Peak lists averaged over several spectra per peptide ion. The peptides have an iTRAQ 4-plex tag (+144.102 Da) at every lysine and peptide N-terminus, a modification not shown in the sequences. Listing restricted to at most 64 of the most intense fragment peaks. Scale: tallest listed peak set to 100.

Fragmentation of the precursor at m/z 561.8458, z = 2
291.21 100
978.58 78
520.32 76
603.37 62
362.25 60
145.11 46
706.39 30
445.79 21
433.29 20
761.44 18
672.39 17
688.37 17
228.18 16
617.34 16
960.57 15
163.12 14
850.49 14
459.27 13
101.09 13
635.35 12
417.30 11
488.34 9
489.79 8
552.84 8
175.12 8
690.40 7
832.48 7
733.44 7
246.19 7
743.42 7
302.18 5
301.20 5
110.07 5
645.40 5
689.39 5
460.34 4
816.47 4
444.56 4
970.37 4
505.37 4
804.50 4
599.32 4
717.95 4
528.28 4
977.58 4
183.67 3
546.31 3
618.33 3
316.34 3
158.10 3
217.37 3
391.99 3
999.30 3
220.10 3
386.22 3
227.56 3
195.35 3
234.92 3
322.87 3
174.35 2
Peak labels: 145.11 -> whole tag, 291.21 -> y1, 362.25 -> y2, 417.30 -> b1, 433.29 -> y3, 488.34 -> b2, 520.32 -> y4, 552.84 -> p-H2O 2+, 603.37 -> b3, 617.34 -> y5-H2O, 618.33 -> y5-NH3, 635.35 -> y5, 672.39 -> b4-H2O, 688.37 -> y6-H2O, 690.40 -> b4, 706.39 -> y6, 733.44 -> a5, 743.42 -> b5-H2O, 761.44 -> b5, 832.48 -> b6
Putative peptide: KADSAAK (confidence 99%)
Modified residues: only the fixed ones; Monoisotopic mass: 1121.6770 Da; Intensity explained: 63%; Protein: Small ribosomal subunit protein bS20c (RPS20, Q9ASV6); Protein positions: 86-92; Protein's organism: Arabidopsis thaliana

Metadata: The sample was sourced from Arabidopsis thaliana. Spectra were acquired by HCD fragmentation.